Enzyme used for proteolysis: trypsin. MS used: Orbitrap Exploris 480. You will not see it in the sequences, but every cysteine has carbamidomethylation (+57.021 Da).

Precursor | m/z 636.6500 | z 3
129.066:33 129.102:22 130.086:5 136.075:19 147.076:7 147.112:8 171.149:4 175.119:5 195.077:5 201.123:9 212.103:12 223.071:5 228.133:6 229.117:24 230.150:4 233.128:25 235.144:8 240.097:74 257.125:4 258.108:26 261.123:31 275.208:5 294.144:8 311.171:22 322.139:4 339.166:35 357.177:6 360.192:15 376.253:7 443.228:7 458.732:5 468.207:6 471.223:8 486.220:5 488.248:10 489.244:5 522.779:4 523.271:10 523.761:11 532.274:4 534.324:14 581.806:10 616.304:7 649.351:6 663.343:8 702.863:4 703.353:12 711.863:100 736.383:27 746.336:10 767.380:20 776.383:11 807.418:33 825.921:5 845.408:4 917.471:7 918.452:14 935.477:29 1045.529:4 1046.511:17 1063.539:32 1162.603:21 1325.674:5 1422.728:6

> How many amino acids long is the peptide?
Peptide length = 17 residues.

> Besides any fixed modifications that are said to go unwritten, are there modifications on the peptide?
Negative.

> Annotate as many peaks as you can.
147.112 y1, 275.208 y2, 376.253 y3, 534.324 y5, 649.351 y6, 736.383 y7, 807.418 y8, 935.477 y9, 1063.539 y10, 532.274 y10++, 1162.603 y11, 581.806 y11++, 1325.674 y12, 663.343 y12++, 1422.728 y13, 711.863 y13++, 776.383 y14++, 825.921 y15++, 258.108 b2, 357.177 b3, 486.220 b4, 746.336 b6, 845.408 b7, 129.102 y1-H2O, 130.086 y1-NH3, 917.471 y9-H2O, 918.452 y9-NH3, 1045.529 y10-H2O, 1046.511 y10-NH3, 523.271 y10-H2O++, 523.761 y10-NH3++, 702.863 y13-H2O++, 703.353 y13-NH3++, 767.380 y14-H2O++, 240.097 b2-H2O, 339.166 b3-H2O, 468.207 b4-H2O, 201.123 VE-CO internal, 228.133 QV internal, 229.117 VE internal, 230.150 TK internal, 233.128 PY-CO internal, 257.125 QQ internal, 261.123 PY internal, 360.192 PYV internal, 488.248 PYVQ internal, 136.075 imm Y

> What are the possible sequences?
EQVEPYVQQASDSATKK 0.99